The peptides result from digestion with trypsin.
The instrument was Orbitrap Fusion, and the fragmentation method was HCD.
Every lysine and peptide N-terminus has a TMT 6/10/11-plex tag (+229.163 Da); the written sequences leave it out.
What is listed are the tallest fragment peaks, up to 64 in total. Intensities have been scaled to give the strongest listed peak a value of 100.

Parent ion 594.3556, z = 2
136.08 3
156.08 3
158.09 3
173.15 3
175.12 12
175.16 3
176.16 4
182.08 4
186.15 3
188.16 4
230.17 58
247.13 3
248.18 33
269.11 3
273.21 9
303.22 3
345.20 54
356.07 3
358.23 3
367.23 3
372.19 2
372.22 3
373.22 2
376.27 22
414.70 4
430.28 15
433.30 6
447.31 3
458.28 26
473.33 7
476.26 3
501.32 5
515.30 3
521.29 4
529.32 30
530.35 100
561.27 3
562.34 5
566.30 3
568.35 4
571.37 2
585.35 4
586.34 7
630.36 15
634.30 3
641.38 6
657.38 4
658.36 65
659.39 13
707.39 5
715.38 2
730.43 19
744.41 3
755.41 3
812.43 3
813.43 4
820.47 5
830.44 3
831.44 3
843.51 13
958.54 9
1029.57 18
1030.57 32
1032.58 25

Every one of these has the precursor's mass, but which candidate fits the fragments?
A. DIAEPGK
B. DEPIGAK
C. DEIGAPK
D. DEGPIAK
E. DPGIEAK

A fits best. For the b and y ions, the match counts are 12 for A, 5 for B, 6 for C, 5 for D and 5 for E.

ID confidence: strong, 85%
Not ruled out: DLAEPGK (very weak, 15%)
Assigned peaks for the first candidate: 376.27 = y1, 433.30 = y2, 530.35 = y3, 659.39 = y4, 730.43 = y5, 843.51 = y6, 345.20 = b1, 458.28 = b2, 529.32 = b3, 658.36 = b4, 755.41 = b5, 812.43 = b6, 641.38 = y4-H2O, 430.28 = a2, 501.32 = a3, 630.36 = a4, 585.35 = prec-H2O++, 230.17 = whole tag